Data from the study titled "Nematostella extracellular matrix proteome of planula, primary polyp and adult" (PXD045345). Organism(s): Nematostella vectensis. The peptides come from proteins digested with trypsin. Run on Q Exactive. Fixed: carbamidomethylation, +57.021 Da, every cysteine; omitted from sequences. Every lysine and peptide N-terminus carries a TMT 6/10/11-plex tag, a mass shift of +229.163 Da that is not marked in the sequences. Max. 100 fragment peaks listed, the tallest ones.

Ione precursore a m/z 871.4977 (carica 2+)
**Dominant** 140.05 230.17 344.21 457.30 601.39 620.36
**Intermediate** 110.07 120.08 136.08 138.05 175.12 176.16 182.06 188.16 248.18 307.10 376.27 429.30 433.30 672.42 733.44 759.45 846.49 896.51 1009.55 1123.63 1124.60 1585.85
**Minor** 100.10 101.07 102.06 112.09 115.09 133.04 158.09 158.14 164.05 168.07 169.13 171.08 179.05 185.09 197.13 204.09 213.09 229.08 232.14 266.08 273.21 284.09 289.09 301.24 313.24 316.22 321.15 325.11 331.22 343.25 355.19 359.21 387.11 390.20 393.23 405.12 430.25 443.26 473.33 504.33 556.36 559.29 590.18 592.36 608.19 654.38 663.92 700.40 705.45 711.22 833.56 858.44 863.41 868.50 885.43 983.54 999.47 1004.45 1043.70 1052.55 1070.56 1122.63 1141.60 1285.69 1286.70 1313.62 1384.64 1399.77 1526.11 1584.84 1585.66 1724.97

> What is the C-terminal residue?
The residue is lysine (K).

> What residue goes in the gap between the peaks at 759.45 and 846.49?
The two peaks differ by 87.04; this matches serine (S), residue mass 87.03.

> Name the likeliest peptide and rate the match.
* NLYIYSSAPAGK, probability 99%

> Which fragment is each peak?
[(136.08, "immonium Y"), (230.17, "tag ion"), (316.22, "a1"), (344.21, "b1"), (376.27, "y1"), (429.30, "a2"), (433.30, "y2"), (457.30, "b2"), (504.33, "y3"), (592.36, "a3"), (601.39, "y4"), (620.36, "b3"), (672.42, "y5"), (705.45, "a4"), (733.44, "b4"), (759.45, "y6"), (846.49, "y7"), (896.51, "b5"), (983.54, "b6"), (1009.55, "y8"), (1052.55, "b7-H2O"), (1070.56, "b7"), (1122.63, "y9"), (1141.60, "b8"), (1285.69, "y10")]